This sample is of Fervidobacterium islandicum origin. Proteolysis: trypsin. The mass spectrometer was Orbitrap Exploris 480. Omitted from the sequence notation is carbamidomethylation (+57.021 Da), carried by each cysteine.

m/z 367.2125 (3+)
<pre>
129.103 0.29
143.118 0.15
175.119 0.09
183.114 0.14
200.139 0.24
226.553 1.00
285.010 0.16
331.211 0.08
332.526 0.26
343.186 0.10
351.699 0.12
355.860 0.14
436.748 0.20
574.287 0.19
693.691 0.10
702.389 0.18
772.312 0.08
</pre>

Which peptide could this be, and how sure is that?
NLGLKENGVR
ID confidence: 0.99

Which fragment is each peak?
175.119: y1, 331.211: y3, 574.287: y5, 702.389: y6, 351.699: y6++, 436.748: y8++, 343.186: y6-NH3++, 200.139: a2

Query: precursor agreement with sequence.
A theoretical m/z of 367.2121 puts the error at +1.0 ppm.

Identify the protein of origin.
BMP family ABC transporter substrate-binding protein (NA23_00020, A0AAI8GC18), residues 302 to 311.

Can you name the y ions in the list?
y1, y3, y5, y6 and y8.